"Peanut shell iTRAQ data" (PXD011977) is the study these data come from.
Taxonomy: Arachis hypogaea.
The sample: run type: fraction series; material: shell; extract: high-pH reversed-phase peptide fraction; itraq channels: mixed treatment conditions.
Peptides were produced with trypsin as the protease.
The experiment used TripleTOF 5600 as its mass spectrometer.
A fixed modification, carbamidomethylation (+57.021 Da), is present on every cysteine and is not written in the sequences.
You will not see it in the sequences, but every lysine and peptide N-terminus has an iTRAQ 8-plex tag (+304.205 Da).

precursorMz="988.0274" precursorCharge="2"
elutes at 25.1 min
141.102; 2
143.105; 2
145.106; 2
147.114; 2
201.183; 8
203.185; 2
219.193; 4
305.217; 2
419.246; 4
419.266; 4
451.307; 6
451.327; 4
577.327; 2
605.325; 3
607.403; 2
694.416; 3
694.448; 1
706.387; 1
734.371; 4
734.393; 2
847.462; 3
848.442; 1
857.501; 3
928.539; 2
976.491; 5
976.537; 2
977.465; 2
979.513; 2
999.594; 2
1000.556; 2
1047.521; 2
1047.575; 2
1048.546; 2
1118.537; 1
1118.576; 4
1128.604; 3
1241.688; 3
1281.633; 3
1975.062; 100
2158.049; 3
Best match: NWELEAAYSGVK
Posterior probability: 99%
Next best: none found
Modifications: only the fixed ones; Precursor mass error: -13.6 ppm; Bond coverage: 10 of 11; Observed mass: 1974.040 Da
Assignments: 1975.062 precursor; 976.491 b5; 1118.576 b7; 419.246 b1; 734.371 b3; 451.327 y1; 1241.688 y9; 605.325 b2; 857.501 y5; 847.462 b4; 1281.633 b8; 1128.604 y8; 999.594 y7; 979.513 precursor-NH3²⁺; 577.327 a2; 928.539 y6; 607.403 y3; 1047.521 b6; 706.387 a3; 694.448 y4